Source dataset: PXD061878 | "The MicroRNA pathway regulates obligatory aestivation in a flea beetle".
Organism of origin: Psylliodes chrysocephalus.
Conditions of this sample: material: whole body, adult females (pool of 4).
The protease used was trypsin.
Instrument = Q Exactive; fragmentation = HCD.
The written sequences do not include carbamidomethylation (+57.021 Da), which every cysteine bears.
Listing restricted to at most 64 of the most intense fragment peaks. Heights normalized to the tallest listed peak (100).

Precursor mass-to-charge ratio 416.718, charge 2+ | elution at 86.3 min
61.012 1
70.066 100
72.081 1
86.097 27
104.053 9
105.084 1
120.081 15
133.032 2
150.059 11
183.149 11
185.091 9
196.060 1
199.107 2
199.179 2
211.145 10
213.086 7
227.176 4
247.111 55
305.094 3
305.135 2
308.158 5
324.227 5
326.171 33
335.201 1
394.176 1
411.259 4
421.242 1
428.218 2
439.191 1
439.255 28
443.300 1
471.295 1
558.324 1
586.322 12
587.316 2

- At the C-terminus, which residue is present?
  Methionine, written M.

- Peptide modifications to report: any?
  No, none to report.

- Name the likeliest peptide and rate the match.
  1. DPILFPM | 0.95

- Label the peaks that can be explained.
  150.06	y1
247.11	y2
394.18	y3
213.09	b2
326.17	b3
439.26	b4
586.32	b5
308.16	b3-H2O
421.24	b4-H2O
185.09	a2
411.26	a4
558.32	a5
183.15	internal PI-CO
199.18	internal IL-CO
211.15	internal PI
227.18	internal IL
324.23	internal PIL
471.30	internal PILF
70.07	imm(P)
86.10	imm(L/I)
104.05	imm(M)
120.08	imm(F)